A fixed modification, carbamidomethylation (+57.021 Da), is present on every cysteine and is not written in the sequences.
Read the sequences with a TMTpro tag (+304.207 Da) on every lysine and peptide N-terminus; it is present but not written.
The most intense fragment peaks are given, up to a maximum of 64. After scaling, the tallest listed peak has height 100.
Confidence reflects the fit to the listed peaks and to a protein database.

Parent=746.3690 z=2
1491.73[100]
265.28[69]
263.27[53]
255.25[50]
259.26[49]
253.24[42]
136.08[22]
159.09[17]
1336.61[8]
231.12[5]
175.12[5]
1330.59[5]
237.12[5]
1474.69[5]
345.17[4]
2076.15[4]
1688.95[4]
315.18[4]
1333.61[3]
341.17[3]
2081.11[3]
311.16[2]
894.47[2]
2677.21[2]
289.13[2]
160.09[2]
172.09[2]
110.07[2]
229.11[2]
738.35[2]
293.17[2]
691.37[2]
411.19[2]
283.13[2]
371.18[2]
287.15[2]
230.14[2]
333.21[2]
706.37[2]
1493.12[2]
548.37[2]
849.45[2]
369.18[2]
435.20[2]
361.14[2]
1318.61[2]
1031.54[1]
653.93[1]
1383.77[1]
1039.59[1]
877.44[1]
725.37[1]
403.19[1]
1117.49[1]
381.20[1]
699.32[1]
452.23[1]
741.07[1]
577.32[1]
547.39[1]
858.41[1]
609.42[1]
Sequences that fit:
1) AGSNGWYNYR, probability 50%
2) anything else, probability 50%
Precursor neutral mass: 1490.723 Da
Identified fragments: 136.08: immonium Y; 159.09: immonium W; 175.12: y1; 435.20: y3-NH3; 452.23: y3; 691.37: b5; 849.45: a6; 877.44: b6; 1491.73: p

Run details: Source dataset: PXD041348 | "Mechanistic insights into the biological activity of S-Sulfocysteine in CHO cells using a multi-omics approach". Sample: Cricetulus griseus. Sample conditions: run type: fraction series; strain: CHO-K1 GS; material: cells; extract: tryptic peptides, high pH reversed-phase fraction; fraction: fraction 3. The protease used was trypsin. Instrument of acquisition: timsTOF Pro.